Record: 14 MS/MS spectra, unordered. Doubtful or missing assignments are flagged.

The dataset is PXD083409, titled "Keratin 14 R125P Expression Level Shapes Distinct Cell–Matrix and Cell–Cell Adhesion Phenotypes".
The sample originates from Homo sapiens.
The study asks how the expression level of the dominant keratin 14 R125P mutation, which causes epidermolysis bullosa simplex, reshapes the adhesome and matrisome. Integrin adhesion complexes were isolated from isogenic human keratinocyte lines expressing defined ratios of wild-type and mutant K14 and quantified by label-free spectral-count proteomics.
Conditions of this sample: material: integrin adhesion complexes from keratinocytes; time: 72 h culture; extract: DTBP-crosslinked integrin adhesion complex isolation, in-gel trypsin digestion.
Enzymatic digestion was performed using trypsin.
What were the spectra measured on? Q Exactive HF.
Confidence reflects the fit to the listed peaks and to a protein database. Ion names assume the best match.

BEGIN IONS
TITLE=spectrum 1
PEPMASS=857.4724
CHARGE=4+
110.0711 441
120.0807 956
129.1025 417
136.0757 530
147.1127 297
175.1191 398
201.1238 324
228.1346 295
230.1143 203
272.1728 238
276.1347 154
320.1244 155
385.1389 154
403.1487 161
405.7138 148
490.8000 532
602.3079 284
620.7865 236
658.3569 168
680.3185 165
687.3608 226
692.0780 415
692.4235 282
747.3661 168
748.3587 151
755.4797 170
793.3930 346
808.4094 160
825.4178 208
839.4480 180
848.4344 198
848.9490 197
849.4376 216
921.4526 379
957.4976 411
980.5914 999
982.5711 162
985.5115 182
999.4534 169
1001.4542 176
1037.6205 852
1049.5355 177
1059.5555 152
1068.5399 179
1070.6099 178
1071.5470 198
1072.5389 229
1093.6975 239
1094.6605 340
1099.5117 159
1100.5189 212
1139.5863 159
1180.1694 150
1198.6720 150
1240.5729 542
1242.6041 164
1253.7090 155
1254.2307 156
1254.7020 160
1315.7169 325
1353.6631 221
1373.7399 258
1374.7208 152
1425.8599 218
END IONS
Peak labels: 175.1191 y1 +R, 272.1728 y2 +P, 755.4797 y6, 980.5914 y8 +PQ, 490.8000 y8^2, 1425.8599 y11 +FK[Carbamidomethyl]L, 1037.6205 y17^2, 692.0780 y17^3, 1180.1694 y20^2 +GDI, 1253.7090 y21^2 +F, 230.1143 b2 +TQ, 680.3185 b7, 793.3930 b8 +L, 921.4526 b9 +Q, 1068.5399 b10 +F, 1240.5729 b12 +GD, 620.7865 b12^2, 1353.6631 b13 +I, 276.1347 internal QF, 320.1244 internal FGD, 110.0711 imm(H), 120.0807 imm(F)
Suggested sequence: TQANHGALQFGDIPTSHLLFK[Carbamidomethyl]LPQELLKPR
Match probability: 0.35
Alternative assignments: none close
Precursor neutral mass: 3425.860 Da

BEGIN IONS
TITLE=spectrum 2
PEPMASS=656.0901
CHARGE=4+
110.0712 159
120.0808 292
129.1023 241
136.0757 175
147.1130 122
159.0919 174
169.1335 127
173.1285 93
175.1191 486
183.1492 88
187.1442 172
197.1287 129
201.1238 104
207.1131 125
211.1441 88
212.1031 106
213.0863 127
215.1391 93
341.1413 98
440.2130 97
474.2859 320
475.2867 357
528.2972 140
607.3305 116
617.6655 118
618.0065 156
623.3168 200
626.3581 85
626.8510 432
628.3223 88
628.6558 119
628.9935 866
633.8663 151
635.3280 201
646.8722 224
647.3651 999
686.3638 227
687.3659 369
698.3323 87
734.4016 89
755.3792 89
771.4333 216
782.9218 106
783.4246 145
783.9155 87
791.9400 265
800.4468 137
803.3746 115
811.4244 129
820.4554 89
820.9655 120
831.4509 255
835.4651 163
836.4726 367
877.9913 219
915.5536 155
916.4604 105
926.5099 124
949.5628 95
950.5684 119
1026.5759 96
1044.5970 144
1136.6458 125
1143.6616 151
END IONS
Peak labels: 147.1130 y1 +K, 915.5536 y8, 1044.5970 y9 +Q[Deamidated], 1143.6616 y10 +V, 791.9400 y15^2, 528.2972 y15^3, 835.4651 y16^2 +S, 129.1023 y1-H2O, 1026.5759 y9-H2O, 734.4016 y14-H2O^2, 783.4246 y15-NH3^2, 110.0712 imm(H)
Suggested sequence: ALHEGVGSGSGSPDGAVVQ[Deamidated]GLVEKLEK
Match probability: 0.85
Alternative assignments: none close
Bond coverage: 6 of 26
Species: Homo sapiens
Precursor neutral mass: 2620.331 Da

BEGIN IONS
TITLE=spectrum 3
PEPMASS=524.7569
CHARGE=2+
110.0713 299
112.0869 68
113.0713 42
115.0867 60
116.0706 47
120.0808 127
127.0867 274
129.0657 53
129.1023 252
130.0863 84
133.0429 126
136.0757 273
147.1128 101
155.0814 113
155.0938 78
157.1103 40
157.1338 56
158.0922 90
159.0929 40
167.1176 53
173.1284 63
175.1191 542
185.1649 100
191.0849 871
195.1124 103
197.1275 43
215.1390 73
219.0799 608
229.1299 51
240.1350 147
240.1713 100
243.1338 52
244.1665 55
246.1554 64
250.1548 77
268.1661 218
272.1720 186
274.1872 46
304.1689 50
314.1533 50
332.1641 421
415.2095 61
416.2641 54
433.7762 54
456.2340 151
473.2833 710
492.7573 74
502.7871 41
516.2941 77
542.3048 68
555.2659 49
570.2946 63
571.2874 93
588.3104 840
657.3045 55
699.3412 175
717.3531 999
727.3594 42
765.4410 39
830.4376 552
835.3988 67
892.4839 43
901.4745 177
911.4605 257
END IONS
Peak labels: 175.1191 y1 +R, 246.1554 y2 +A, 416.2641 y4 +GL, 473.2833 y5 +G, 588.3104 y6 +N[Deamidated], 717.3531 y7 +E, 830.4376 y8 +L, 901.4745 y9 +A, 219.0799 b2 +M[Oxidation]A, 332.1641 b3 +L, 157.1103 y1-H2O, 158.0922 y1-NH3, 229.1299 y2-NH3, 571.2874 y6-NH3, 699.3412 y7-H2O, 155.0814 b2-CH4SO, 268.1661 b3-CH4SO, 314.1533 b3-H2O, 191.0849 a2, 304.1689 a3, 492.7573 p-CH4SO^2, 215.1390 internal LE-CO, 243.1338 internal LE, 112.0869 imm(R-NH3)
Suggested sequence: M[Oxidation]ALEN[Deamidated]GGLAR
Match probability: 0.99
Alternative assignments: none close
Bond coverage: 8 of 9
Species: Bos taurus
Precursor neutral mass: 1047.499 Da

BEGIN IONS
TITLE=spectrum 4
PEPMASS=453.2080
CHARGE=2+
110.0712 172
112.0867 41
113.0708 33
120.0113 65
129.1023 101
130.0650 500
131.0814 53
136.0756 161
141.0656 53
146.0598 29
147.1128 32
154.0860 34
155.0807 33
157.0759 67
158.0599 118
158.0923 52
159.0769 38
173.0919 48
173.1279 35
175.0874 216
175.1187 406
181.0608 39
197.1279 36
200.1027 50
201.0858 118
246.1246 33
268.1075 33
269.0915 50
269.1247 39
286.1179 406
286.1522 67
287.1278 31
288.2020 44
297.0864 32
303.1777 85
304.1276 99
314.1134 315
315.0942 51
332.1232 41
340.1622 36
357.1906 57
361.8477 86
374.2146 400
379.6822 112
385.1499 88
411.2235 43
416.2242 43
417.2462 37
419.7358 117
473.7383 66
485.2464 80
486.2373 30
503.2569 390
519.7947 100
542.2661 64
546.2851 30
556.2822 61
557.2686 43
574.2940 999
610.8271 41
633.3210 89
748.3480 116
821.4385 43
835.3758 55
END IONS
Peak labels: 175.1187 y1 +R, 303.1777 y2 +Q, 374.2146 y3 +A, 503.2569 y4 +E, 574.2940 y5 +A, 332.1232 b2 +EW[Oxidation], 158.0923 y1-NH3, 286.1522 y2-NH3, 357.1906 y3-NH3, 485.2464 y4-H2O, 556.2822 y5-H2O, 557.2686 y5-NH3, 379.6822 y6-H2O^2, 314.1134 b2-H2O, 385.1499 b3-H2O, 304.1276 a2, 173.0919 internal AE-CO, 200.1027 internal AQ, 201.0858 internal AE, 112.0867 imm(R-NH3)
Suggested sequence: EW[Oxidation]AEAQR
Match probability: 0.75
Alternative assignments: none close
Precursor neutral mass: 904.401 Da

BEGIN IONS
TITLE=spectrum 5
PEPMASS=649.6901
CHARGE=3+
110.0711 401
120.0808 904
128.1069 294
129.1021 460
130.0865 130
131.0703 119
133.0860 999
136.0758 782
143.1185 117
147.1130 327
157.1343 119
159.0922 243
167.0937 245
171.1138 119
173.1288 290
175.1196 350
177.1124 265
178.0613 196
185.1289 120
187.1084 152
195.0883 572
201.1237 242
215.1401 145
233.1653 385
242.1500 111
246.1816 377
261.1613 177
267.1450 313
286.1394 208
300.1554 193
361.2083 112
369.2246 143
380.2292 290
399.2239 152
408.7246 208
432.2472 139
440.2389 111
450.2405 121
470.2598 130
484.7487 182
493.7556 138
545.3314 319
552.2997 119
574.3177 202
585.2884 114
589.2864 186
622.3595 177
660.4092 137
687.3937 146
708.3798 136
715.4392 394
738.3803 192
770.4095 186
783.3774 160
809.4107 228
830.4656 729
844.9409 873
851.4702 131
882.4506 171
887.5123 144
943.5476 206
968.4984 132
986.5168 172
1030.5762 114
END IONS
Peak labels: 147.1130 y1 +K, 246.1816 y2 +V, 361.2083 y3 +D, 432.2472 y4 +A, 545.3314 y5 +L, 715.4392 y7 +GI, 830.4656 y8 +D, 943.5476 y9 +I, 1030.5762 y10 +S, 195.0883 b2 +GH, 574.3177 b5 +LH[Oxidation]L, 687.3937 b6 +L, 408.7246 b7^2 +E, 129.1021 y1-H2O, 130.0865 y1-NH3, 450.2405 b8-H2O^2, 986.5168 b9-H2O, 493.7556 b9-H2O^2, 167.0937 a2, 286.1394 internal IDG, 300.1554 internal LAD, 380.2292 internal LH[Oxidation]L, 399.2239 internal IDGI, 110.0711 imm(H)
Suggested sequence: GHLH[Oxidation]LLETSIDGILADVK
Match probability: 0.70
Alternative assignments: none close
Precursor neutral mass: 1946.048 Da

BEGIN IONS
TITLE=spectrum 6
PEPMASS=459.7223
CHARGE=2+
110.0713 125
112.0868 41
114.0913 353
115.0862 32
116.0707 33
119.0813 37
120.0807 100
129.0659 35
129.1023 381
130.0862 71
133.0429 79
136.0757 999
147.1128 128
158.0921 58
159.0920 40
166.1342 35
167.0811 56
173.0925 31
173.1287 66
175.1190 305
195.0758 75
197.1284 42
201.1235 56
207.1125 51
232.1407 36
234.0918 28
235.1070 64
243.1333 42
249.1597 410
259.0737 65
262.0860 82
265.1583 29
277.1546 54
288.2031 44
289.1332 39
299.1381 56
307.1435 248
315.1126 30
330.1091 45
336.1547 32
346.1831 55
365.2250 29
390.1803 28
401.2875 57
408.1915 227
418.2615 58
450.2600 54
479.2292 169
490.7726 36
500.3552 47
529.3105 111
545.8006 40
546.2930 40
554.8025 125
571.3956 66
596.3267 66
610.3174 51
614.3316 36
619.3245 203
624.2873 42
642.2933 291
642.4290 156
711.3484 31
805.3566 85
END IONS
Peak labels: 147.1128 y1 +K, 307.1435 y2 +C[Carbamidomethyl], 408.1915 y3 +T, 479.2292 y4 +A, 642.2933 y5 +Y, 805.3566 y6 +Y, 277.1546 b2 +LY, 129.1023 y1-H2O, 130.0862 y1-NH3, 289.1332 y2-H2O, 390.1803 y3-H2O, 624.2873 y5-H2O, 249.1597 a2, 173.0925 internal AT, 207.1125 internal YA-CO, 234.0918 internal TC[Carbamidomethyl]-CO, 235.1070 internal YA, 262.0860 internal TC[Carbamidomethyl], 336.1547 internal YAT, 133.0429 imm(C(cam)), 136.0757 imm(Y)
Suggested sequence: LYYATC[Carbamidomethyl]K
Match probability: 0.99
Alternative assignments: none close
Bond coverage: 6 of 6
Species: Homo sapiens
Precursor neutral mass: 917.430 Da

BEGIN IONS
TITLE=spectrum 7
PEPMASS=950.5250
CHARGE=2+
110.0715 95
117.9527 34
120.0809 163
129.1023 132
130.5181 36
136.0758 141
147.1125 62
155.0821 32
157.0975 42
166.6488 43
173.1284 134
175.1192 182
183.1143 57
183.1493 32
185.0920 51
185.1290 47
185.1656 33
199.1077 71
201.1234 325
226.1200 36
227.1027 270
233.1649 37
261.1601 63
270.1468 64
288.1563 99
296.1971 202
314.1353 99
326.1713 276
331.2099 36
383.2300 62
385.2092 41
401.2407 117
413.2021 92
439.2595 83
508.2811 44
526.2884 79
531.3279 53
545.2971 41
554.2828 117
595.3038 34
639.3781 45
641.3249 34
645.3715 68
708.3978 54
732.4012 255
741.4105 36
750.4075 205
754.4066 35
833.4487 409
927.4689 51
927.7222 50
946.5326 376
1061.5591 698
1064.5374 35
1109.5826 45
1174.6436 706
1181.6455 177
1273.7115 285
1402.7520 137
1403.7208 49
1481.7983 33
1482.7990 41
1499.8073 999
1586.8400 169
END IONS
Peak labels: 175.1192 y1 +R, 331.2099 y2 +K[Formyl], 531.3279 y4 +SL, 645.3715 y5 +N, 732.4012 y6 +S, 833.4487 y7 +T, 946.5326 y8 +L, 1061.5591 y9 +D, 1174.6436 y10 +L, 1273.7115 y11 +V, 1402.7520 y12 +E, 1499.8073 y13 +P, 750.4075 y13^2, 1586.8400 y14 +S, 201.1234 b2 +LS, 401.2407 b4 +LS, 1481.7983 y13-H2O, 183.1143 b2-H2O, 296.1971 b3-H2O, 383.2300 b4-H2O, 708.3978 b7-H2O, 173.1284 a2, 157.0975 internal SP-CO, 185.0920 internal SP, 199.1077 internal PE-CO, 227.1027 internal PE, 270.1468 internal SLS-H2O, 288.1563 internal SLS, 314.1353 internal SPE, 326.1713 internal PEV, 385.2092 internal SLSP, 413.2021 internal SPEV, 554.2828 internal PEVLD, 1482.7990 y13-H2O+i
Suggested sequence: LSLSPEVLDLTSNSLK[Formyl]R
Match probability: 0.90
Alternative assignments: none close
Bond coverage: 14 of 16
Species: Homo sapiens
Precursor neutral mass: 1899.035 Da

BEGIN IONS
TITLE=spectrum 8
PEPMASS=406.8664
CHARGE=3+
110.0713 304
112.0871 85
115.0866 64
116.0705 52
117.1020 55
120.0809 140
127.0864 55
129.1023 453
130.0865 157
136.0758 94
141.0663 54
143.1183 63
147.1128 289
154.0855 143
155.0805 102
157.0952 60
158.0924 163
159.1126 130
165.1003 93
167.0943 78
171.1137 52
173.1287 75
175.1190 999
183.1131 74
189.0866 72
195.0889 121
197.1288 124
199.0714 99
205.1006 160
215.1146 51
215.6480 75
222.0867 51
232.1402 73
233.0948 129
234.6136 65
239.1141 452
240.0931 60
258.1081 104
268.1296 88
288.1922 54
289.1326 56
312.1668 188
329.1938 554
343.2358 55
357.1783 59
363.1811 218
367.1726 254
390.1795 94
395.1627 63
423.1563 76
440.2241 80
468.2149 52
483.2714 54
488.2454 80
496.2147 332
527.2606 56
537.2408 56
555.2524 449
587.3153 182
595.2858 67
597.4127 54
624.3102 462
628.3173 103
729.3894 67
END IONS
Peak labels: 175.1190 y1 +R, 232.1402 y2 +G, 329.1938 y3 +P, 165.1003 y3^2, 440.2241 y4 +E[Dehydrated], 527.2606 y5 +S, 624.3102 y6 +P, 239.1141 b2 +TH, 367.1726 b3 +Q, 496.2147 b4 +E, 595.2858 b5 +V, 158.0924 y1-NH3, 215.1146 y2-NH3, 312.1668 y3-NH3, 127.0864 internal PG-CO, 155.0805 internal PG, 197.1288 internal VP, 199.0714 internal SE[Dehydrated], 258.1081 internal QE, 357.1783 internal QEV, 110.0713 imm(H), 112.0871 imm(R-NH3)
Suggested sequence: THQEVPSE[Dehydrated]PGR
Match probability: 0.55
Alternative assignments: THQEVPS[Dehydrated]EPGR (0.35)
Positional isomers that this scan does not fully resolve.
Species: Homo sapiens
Precursor neutral mass: 1217.577 Da

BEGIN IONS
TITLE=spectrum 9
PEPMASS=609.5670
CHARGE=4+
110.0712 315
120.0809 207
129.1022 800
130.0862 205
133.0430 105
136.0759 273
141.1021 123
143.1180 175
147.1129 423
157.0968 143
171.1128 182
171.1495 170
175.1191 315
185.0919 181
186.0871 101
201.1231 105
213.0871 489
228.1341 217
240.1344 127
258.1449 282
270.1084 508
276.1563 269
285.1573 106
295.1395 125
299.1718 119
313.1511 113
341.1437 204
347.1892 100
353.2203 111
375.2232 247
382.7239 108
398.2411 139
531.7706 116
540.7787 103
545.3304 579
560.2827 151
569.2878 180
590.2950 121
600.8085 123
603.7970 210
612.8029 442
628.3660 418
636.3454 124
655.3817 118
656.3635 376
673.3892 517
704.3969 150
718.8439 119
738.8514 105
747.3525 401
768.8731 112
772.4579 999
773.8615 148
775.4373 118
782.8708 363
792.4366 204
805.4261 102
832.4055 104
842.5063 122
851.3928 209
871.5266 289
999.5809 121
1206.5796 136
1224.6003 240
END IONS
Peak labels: 147.1129 y1 +K, 276.1563 y2 +E, 375.2232 y3 +V, 545.3304 y5 +GL, 673.3892 y6 +Q, 772.4579 y7 +V, 871.5266 y8 +V, 999.5809 y10 +GA, 636.3454 b5, 347.1892 b6^2 +G, 792.4366 b7 +V, 540.7787 b11^2, 569.2878 b12^2 +G, 1224.6003 b13 +S, 612.8029 b13^2, 718.8439 b15^2 +PD, 747.3525 b16^2 +G, 782.8708 b17^2 +A, 832.4055 b18^2 +V, 129.1022 y1-H2O, 130.0862 y1-NH3, 258.1449 y2-H2O, 655.3817 y6-H2O, 656.3635 y6-NH3, 240.1344 b2-NH3, 120.0809 b2-H2O^2, 353.2203 b3-NH3, 531.7706 b11-H2O^2, 560.2827 b12-H2O^2, 1206.5796 b13-H2O, 603.7970 b13-H2O^2, 773.8615 b17-H2O^2, 143.1180 internal AV-CO, 157.0968 internal GV, 171.1128 internal AV, 185.0919 internal SP, 186.0871 internal QG, 213.0871 internal PD, 228.1341 internal VQ, 270.1084 internal PDG, 285.1573 internal VQG, 299.1718 internal QGL, 341.1437 internal PDGA, 398.2411 internal AVVQ, 110.0712 imm(H)
Suggested sequence: K[Carbamidomethyl]ALHEGVGSGSGSPDGAVVQGLVEK
Match probability: 0.35
Alternative assignments: KALH[Carbamidomethyl]EGVGSGSGSPDGAVVQGLVEK (0.30)
Positional isomers that this scan does not fully resolve.
Precursor neutral mass: 2434.239 Da

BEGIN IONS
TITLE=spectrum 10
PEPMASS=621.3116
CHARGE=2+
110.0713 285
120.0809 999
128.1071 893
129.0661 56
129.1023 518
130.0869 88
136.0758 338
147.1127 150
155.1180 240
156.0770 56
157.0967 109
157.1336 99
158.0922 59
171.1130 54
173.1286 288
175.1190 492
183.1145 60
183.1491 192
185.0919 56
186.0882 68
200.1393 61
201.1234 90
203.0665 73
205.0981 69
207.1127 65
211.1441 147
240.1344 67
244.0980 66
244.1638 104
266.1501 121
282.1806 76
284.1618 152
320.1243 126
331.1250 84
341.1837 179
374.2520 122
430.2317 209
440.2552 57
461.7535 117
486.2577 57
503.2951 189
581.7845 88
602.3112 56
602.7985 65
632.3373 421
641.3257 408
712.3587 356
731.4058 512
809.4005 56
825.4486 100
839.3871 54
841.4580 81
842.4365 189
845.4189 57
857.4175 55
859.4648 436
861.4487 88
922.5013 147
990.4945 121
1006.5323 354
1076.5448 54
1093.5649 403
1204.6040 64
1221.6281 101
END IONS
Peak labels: 147.1127 y1 +K, 430.2317 y4 +PAD, 641.3257 y6 +PN, 712.3587 y7 +A, 825.4486 y8 +L, 922.5013 y9 +P, 461.7535 y9^2, 205.0981 b2 +FG, 320.1243 b3 +D, 129.1023 y1-H2O, 130.0869 y1-NH3, 1076.5448 y11-H2O, 282.1806 internal PLA, 120.0809 imm(F)
Suggested sequence: FGDPLAPNPADK
Match probability: 0.99
Alternative assignments: none close
Bond coverage: 7 of 11
Species: Homo sapiens
Precursor neutral mass: 1240.609 Da

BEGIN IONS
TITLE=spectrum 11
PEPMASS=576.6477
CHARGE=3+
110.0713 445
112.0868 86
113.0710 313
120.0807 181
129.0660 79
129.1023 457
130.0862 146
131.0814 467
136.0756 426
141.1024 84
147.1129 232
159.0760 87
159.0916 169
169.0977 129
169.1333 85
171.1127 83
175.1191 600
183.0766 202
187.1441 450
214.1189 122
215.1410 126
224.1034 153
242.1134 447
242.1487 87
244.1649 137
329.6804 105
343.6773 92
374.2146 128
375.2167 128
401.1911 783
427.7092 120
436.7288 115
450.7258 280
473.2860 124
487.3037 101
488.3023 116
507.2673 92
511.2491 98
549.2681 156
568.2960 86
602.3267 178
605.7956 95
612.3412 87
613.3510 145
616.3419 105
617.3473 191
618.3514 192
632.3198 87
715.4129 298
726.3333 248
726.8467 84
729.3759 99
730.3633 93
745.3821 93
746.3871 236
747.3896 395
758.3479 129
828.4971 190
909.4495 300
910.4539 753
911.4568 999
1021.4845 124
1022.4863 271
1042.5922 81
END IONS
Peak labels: 175.1191 y1 +R, 473.2860 y5, 602.3267 y6 +E, 715.4129 y7 +L, 828.4971 y8 +I, 1042.5922 y10 +DV, 343.6773 b6^2, 401.1911 b7^2 +D, 450.7258 b8^2 +V, 507.2673 b9^2 +I, 242.1487 internal AGL, 110.0713 imm(H), 112.0868 imm(R-NH3)
Suggested sequence: RHPSAHDVILEGAGLR
Match probability: 0.90
Alternative assignments: none close
Bond coverage: 7 of 15
Species: Homo sapiens
Precursor neutral mass: 1726.921 Da

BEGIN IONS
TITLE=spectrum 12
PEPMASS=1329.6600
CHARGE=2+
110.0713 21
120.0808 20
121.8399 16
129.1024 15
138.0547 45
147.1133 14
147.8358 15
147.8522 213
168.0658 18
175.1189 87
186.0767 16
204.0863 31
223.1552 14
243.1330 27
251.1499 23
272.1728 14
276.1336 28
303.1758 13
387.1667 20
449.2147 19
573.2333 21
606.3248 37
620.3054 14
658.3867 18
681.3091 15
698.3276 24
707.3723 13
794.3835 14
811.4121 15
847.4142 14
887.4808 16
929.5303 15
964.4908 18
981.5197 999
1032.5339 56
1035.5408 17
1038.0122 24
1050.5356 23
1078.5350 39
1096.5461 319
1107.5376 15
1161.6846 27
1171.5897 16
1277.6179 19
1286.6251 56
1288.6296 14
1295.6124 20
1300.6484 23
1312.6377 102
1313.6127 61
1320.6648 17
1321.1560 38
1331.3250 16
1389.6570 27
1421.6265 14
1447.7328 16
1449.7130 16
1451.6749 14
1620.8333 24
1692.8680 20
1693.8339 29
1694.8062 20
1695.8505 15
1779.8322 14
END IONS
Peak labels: 147.1133 y1 +K, 658.3867 y6, 1161.6846 y10, 1620.8333 y14, 276.1336 b2 +QF, 129.1024 y1-H2O, 387.1667 b3-NH3, 573.2333 b5-NH3, 1320.6648 p-H2O^2, 1321.1560 p-NH3^2, 110.0713 imm(H), 120.0808 imm(F)
Suggested sequence: QFQADFTSLSDQEPLH[Carbamidomethyl]VAQALQK
Match probability: 0.35
Alternative assignments: none close
Precursor neutral mass: 2657.305 Da

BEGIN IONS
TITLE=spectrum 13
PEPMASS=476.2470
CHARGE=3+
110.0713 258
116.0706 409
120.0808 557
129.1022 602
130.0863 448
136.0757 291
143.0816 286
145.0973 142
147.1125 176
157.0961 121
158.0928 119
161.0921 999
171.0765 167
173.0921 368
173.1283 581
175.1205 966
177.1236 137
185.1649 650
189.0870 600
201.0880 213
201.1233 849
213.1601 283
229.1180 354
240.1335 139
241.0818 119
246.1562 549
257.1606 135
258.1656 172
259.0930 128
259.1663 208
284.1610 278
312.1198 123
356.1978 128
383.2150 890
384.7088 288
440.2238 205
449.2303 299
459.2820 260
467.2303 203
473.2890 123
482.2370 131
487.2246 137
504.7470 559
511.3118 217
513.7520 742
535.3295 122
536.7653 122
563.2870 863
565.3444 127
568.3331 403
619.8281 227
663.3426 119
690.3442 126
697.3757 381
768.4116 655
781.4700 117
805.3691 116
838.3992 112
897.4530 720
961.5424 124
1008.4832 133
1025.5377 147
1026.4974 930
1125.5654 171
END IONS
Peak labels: none made
Suggested sequence: no reliable match
Precursor neutral mass: 1425.719 Da

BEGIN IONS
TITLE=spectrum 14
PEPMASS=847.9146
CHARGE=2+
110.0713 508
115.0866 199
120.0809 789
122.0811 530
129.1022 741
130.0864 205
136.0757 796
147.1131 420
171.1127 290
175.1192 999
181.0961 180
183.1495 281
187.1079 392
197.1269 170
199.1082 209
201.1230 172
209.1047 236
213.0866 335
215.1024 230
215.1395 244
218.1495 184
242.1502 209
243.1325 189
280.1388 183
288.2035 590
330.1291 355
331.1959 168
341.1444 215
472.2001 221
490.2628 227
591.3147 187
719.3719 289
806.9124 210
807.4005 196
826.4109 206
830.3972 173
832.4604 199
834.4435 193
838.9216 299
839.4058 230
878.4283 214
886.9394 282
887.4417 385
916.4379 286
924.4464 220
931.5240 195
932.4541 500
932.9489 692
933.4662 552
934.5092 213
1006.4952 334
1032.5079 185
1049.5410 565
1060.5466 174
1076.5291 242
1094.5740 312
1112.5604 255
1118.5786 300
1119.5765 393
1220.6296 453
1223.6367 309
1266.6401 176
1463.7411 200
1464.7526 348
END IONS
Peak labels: none made
Suggested sequence: no confident match
Precursor neutral mass: 1693.815 Da